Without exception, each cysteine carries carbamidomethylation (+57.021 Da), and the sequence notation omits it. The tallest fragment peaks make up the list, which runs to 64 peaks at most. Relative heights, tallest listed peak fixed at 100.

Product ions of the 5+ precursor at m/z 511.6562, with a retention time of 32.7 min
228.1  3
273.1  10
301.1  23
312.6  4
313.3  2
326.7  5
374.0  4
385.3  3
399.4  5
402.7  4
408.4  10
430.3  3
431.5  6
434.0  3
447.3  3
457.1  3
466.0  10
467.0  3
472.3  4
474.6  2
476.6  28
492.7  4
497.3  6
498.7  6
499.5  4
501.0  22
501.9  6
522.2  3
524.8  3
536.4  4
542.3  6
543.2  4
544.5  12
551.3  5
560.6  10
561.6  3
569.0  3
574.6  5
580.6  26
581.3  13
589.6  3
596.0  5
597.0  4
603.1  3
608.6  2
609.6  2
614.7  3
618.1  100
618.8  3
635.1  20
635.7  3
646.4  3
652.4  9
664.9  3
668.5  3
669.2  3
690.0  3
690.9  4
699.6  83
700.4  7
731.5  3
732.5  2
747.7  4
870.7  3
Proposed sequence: LRAPLTYDMDSTAALHVPTHCGK
Reliability: confident
Lower-ranked matches: none
PTMs: only the fixed ones
Precursor mass error: -0.9 ppm
Species: Trypanosoma brucei
Measured neutral mass: 2553.245 Da
Explained peaks: 408.4: b7(2+), 466.0: b8(2+), 501.0: y4, 501.9: y4 iso1, 551.3: b5, 560.6: y10(2+), 635.1: y17(3+), 652.4: b6, 699.6: y6, 700.4: y6 iso1

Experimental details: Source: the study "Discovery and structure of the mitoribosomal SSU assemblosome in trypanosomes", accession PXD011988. Source species: Trypanosoma brucei brucei TREU927. Affinity-purified small subunit assembly intermediate of the Trypanosoma brucei mitochondrial ribosome was analysed by LC-MS/MS to inventory mitoribosomal proteins and maturation factors. The inventory supported a cryo-EM structure. No comparison groups are designed. Experimental condition: strain: TREU927; material: affinity-purified mitoribosomal small subunit assembly intermediate. Enzyme: trypsin. The data come from LTQ Orbitrap Elite. Fragments were measured at unit resolution, so match them within 0.5 m/z.